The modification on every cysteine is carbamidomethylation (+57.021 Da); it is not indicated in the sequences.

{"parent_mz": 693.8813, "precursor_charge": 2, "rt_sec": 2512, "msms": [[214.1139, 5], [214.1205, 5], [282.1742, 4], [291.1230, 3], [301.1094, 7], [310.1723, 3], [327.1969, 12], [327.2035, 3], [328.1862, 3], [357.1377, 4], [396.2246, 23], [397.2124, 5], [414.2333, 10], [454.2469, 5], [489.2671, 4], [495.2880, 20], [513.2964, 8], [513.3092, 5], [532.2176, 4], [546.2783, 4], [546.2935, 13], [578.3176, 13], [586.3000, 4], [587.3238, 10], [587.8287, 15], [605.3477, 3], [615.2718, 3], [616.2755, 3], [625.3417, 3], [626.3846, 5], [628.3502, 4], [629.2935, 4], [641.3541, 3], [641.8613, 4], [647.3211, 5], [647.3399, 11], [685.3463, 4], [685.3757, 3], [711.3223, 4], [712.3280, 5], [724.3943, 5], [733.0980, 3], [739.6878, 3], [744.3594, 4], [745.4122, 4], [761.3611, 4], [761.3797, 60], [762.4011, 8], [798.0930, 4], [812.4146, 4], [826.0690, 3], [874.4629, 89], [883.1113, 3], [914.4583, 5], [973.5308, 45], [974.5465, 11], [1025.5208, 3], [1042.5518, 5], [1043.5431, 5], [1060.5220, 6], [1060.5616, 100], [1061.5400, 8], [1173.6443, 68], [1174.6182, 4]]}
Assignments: y4 = 489.2671, y5 +G = 546.2935, y6 +T = 647.3399, y7 +N = 761.3797, y8 +I = 874.4629, y9 +V = 973.5308, y10 +S = 1060.5616, y11 +L = 1173.6443, y11^2 = 587.3238, b2 +NV = 214.1205, b3 +L = 327.2035, b4 +S = 414.2333, b5 +V = 513.3092, b6 +I = 626.3846, y7-17 = 744.3594, y10-18 = 1042.5518, y10-17 = 1043.5431, y11-18^2 = 578.3176, y12-17^2 = 628.3502, b3-17 = 310.1723, b4-18 = 396.2246, b4-17 = 397.2124, b5-18 = 495.2880, prec-17^2 = 685.3757
Ranked matches: {"NVLSVINTGDQVK": "99%"}
Calculated mass: 1385.7514 Da
Precursor error: -2.4 ppm
Share of listed intensity explained: 72%
Cleavages seen: 8 of 12
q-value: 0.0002
Source protein: Dihydrolipoyl dehydrogenase (NEF87_001197, A0ABY6HN38)
Observed mass: 1385.748 Da
Order not shown by the fragments: N1-V2, D10-K13

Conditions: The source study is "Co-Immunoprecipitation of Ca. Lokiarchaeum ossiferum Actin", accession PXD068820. The sample was prepared from Candidatus Lokiarchaeum ossiferum. Experimental condition: material: formaldehyde-crosslinked cell lysate; treatment: anti-Lokiactin antibody pull-down; extract: immunoprecipitation, on-bead digest. The proteins had been digested by trypsin. Instrument: timsTOF HT.